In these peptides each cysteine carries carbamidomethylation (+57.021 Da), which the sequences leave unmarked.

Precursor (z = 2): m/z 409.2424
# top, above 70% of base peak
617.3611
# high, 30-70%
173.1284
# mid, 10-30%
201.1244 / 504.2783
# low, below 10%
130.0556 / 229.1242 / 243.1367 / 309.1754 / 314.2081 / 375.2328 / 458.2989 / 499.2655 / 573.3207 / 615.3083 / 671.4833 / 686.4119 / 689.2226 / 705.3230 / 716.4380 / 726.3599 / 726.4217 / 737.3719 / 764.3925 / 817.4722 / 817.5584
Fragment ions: a2 = 173.1284; b2 = 201.1244; int(LE) = 243.1367; b3 = 314.2081; y3 = 375.2328; y4 = 504.2783; y5 = 617.3611; y6 = 716.4380
Peptide candidates:
* TVLESIR, 0.95
Modified residues: none
Chemical formula: C35H64N10O12
Monoisotopic mass: 816.4705 Da
Backbone bonds with an ion: 4 of 6
Measured neutral mass: 816.470 Da
Residues whose order the peaks leave open: S5-R7

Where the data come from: Cleavage enzyme: trypsin. Acquired on TripleTOF 6600+.